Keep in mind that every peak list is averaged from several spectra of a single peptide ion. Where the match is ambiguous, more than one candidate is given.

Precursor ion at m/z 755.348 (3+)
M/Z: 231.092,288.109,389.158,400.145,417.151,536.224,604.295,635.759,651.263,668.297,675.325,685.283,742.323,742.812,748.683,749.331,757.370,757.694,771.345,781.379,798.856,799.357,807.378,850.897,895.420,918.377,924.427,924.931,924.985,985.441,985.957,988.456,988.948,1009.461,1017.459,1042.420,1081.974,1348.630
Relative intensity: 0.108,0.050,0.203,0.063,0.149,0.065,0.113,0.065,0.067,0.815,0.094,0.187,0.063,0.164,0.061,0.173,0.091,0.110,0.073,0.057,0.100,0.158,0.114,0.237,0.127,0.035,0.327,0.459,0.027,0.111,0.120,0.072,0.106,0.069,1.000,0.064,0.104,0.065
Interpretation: TEGEFSAGHPEGAVNIPYM(ox)NK - 99%
Modifications: oxidation on M19
Elemental formula: C98H146N26O34S
Calculated monoisotopic mass: 2263.0215 Da
Residues the ladder does not order: A7-H9, P10-A13, P17-K21
Peaks accounted for: 1017.459 [y19^2+], 668.297 [y5], 924.931 [y17^2+ M+1], 924.427 [y17^2+], 850.897 [y16^2+], 389.158 [a4], 685.283 [b14^2+], 749.331 [precursor-18^3+], 799.357 [b16^2+ M+1], 417.151 [b4], 895.420 [y7], 807.378 [y15^2+], 604.295 [y5-64], 231.092 [b2], 988.948 [y18^2+], 1081.974 [y20^2+], 798.856 [b16^2+], 651.263 [b6], 1348.630 [y12], 635.759 [b13^2+], 742.323 [b15^2+], 781.379 [y6], 288.109 [b3]

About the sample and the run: The sample is from Zea mays. The data were collected using CID fragmentation.